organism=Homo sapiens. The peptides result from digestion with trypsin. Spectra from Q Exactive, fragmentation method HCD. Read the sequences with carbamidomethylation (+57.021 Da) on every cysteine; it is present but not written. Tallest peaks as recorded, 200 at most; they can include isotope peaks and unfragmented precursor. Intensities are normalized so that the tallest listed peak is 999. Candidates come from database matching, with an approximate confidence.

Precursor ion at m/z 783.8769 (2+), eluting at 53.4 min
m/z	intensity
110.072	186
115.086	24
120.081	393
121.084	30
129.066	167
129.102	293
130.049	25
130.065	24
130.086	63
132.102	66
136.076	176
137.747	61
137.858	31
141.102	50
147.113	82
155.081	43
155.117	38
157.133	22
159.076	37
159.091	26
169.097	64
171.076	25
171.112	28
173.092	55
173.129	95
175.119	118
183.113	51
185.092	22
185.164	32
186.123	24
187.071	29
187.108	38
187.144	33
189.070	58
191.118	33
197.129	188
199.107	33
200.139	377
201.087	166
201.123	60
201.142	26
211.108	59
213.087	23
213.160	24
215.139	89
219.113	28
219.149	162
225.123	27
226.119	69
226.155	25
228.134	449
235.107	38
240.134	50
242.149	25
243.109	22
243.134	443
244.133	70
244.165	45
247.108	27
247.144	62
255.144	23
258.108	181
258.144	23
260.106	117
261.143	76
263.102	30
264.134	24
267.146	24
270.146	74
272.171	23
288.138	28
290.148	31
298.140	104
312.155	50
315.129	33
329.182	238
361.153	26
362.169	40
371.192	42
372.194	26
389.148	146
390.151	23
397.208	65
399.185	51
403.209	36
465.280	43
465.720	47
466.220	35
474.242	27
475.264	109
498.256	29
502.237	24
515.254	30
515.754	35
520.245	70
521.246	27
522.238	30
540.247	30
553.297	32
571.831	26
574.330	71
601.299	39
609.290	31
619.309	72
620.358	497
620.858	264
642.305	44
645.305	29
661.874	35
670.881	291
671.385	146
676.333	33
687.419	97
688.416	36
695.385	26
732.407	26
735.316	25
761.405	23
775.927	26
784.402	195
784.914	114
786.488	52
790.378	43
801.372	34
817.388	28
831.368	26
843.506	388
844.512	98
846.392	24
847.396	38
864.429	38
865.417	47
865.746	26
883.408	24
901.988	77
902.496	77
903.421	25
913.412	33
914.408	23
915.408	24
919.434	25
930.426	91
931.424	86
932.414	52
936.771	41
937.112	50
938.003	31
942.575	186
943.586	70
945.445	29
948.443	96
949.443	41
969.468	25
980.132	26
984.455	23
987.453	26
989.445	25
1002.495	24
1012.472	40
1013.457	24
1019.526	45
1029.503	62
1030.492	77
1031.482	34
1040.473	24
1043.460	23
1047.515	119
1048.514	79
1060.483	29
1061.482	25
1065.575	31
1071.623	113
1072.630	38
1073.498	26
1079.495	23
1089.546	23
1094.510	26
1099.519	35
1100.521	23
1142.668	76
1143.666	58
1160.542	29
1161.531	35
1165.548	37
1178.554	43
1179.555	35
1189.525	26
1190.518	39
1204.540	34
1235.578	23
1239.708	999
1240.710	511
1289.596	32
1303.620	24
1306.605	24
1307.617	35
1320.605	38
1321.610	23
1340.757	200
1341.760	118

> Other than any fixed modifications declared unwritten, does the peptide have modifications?
No modifications to list.

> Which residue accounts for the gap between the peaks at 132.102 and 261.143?
That is a gap of 129.041, so it matches glutamate (E) (residue mass 129.043).

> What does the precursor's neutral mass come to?
The neutral mass is 1565.739 Da, from (m/z − 1.00728) × 2.

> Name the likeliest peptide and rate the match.
VFDKEGNGTVMGAEI
Match probability: 0.98

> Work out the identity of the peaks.
132.102: y1
261.143: y2
520.245: y5
1320.605: y13
247.144: b2
362.169: b3
619.309: b5
676.333: b6
790.378: b7
847.396: b8
948.443: b9
1047.515: b10
1178.554: b11
1235.578: b12
1306.605: b13
243.134: y2-H2O
371.192: y4-H2O
502.237: y5-H2O
601.299: b5-H2O
930.426: b9-H2O
465.720: b9-H2O²⁺
1029.503: b10-H2O
1030.492: b10-NH3
515.254: b10-H2O²⁺
1160.542: b11-H2O
1161.531: b11-NH3
609.290: b12-H2O²⁺
1289.596: b13-NH3
219.149: a2
240.134: GTV-H2O internal
258.108: GAE internal
258.144: GTV internal
260.106: MGA internal
288.138: VMG internal
389.148: MGAE internal
120.081: imm. F
121.084: imm. F 13C
390.151: MGAE internal 13C
466.220: b9-H2O²⁺ 13C
515.754: b10-H2O²⁺ 13C
521.246: y5 13C
931.424: b9-H2O 13C
949.443: b9 13C
1048.514: b10 13C
1179.555: b11 13C
1307.617: b13 13C
1321.610: y13 13C

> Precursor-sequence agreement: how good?
Theory gives m/z 783.8771; the error is then -0.2 ppm.

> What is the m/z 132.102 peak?
That peak, m/z 132.102, is y1: the last residue (I), charge 1+.

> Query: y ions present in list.
y1, y2, y5 and y13.